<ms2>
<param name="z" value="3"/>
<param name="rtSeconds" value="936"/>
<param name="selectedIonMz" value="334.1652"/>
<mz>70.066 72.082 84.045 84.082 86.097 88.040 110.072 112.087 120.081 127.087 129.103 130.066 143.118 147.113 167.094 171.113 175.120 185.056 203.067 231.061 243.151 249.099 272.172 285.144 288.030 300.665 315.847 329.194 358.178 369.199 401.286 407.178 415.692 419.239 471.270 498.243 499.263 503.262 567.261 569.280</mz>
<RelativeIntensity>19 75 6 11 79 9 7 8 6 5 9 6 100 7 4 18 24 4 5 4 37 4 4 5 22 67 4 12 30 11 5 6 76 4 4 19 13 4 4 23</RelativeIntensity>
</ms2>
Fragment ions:
mz,ion
175.120,y(1)
272.172,y(2)
329.194,y(3)
243.151,y(4)++
300.665,y(5)++
358.178,y(6)++
415.692,y(7)++
171.113,b(2)
407.178,y(7)-NH3++
143.118,a(2)
203.067,int. DD-CO
231.061,int. DD
70.066,imm(P)
86.097,imm(L/I)
88.040,imm(D)
112.087,imm(R-NH3)
Top hit: GLDDDRGPR
Probability: 99%
Modifications: none
Elemental formula: C39H65N15O16
Error: +0.4 ppm
Backbone bonds with an ion: 7 of 8
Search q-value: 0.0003
Source protein: Eukaryotic translation initiation factor 3 subunit A (EIF3A, Q14152)
Taxon: Homo sapiens
Observed mass: 999.474 Da
Order not shown by the fragments: G1-L2

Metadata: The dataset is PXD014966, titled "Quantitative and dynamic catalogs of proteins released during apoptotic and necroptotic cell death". Sample species: Homo sapiens. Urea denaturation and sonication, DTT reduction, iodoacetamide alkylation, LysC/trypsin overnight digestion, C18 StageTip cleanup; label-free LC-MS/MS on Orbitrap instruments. Experimental condition: time: 7 h; method: label-free. The digest was prepared with trypsin. The method of fragmentation was HCD.